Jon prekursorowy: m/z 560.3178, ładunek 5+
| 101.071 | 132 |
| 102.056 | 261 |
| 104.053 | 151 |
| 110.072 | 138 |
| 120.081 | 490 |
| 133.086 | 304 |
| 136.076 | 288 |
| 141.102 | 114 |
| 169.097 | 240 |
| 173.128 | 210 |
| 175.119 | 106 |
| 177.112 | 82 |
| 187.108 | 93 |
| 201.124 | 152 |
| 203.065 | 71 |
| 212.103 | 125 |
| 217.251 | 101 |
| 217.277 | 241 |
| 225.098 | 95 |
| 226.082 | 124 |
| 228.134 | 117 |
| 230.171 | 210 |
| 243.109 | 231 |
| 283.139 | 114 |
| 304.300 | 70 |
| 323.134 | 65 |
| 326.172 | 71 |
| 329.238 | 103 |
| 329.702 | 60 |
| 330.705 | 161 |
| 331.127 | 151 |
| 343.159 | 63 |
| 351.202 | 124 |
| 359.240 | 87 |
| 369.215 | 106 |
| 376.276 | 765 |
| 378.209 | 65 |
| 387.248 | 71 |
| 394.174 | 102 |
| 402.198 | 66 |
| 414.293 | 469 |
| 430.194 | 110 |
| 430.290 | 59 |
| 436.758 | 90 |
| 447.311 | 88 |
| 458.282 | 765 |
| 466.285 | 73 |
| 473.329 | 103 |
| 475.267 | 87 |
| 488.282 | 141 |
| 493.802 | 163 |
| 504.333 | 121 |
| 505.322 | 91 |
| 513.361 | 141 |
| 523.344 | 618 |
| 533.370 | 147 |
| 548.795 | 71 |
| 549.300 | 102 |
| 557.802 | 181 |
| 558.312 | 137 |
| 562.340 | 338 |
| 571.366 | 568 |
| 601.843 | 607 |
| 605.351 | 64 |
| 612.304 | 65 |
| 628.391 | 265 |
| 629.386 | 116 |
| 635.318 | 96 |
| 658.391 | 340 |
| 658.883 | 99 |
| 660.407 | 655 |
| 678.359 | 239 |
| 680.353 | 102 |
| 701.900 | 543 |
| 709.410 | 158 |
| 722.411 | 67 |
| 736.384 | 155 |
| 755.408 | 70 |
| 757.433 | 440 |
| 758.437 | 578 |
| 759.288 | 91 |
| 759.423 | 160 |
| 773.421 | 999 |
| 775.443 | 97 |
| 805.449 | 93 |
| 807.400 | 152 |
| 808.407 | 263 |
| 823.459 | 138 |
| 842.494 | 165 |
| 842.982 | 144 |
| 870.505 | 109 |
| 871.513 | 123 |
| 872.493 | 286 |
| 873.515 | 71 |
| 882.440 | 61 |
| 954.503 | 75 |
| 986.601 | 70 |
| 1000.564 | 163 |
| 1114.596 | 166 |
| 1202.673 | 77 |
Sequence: [TMT6plex]-VELSDVQNPAISISENVLHFK[TMT6plex]
Confidence in the match: 0.99
Other candidates: none
PTMs: a TMT 6/10/11-plex tag on the N-terminus and a TMT 6/10/11-plex tag on K21
Calculated mass: 2796.5427 Da
Bond coverage: 16 of 20
Protein match: Very-long-chain (3R)-3-hydroxyacyl-CoA dehydratase (Hacd3, A6J5D7)
Organism: Rattus norvegicus
Observed mass: 2796.553 Da
Order not fixed by the main ion series: P9-A10, S12-I13, S14-E15, N16-V17
Ion assignments: 101.071 -> Imm-Q; 102.056 -> Imm-E; 110.072 -> Imm-H; 120.081 -> Imm-F; 141.102 -> PA-CO internal; 169.097 -> PA internal; 173.128 -> LS-CO internal; 201.124 -> LS internal; 203.065 -> SD internal; 212.103 -> NP internal; 228.134 -> VQ internal; 230.171 -> tag ion; 243.109 -> QN internal; 283.139 -> NPA internal; 329.238 -> b1; 330.705 -> y3²⁺; 331.127 -> SEN internal; 343.159 -> DVQ internal; 369.215 -> PAIS internal; 376.276 -> y1; 387.248 -> y4²⁺; 430.194 -> SDVQ internal; 430.290 -> a2; 458.282 -> b2; 493.802 -> y6²⁺; 523.344 -> y2; 571.366 -> b3; 601.843 -> y8²⁺; 658.391 -> b4; 660.407 -> y3; 701.900 -> y10²⁺; 755.408 -> b5-H2O; 758.437 -> y11²⁺; 773.421 -> b5; 842.494 -> y13²⁺; 872.493 -> b6; 986.601 -> y6; 1000.564 -> b7; 1114.596 -> b8; 1202.673 -> y8

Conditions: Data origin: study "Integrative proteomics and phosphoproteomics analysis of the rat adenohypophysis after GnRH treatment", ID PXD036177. Sample from Rattus norvegicus. Conditions of this sample: material: adenohypophysis; multiplexed conditions: negative control and GnRH (gonadorelin) treated. Protease used: trypsin. Fragmentation: HCD; instrument: Q Exactive HF.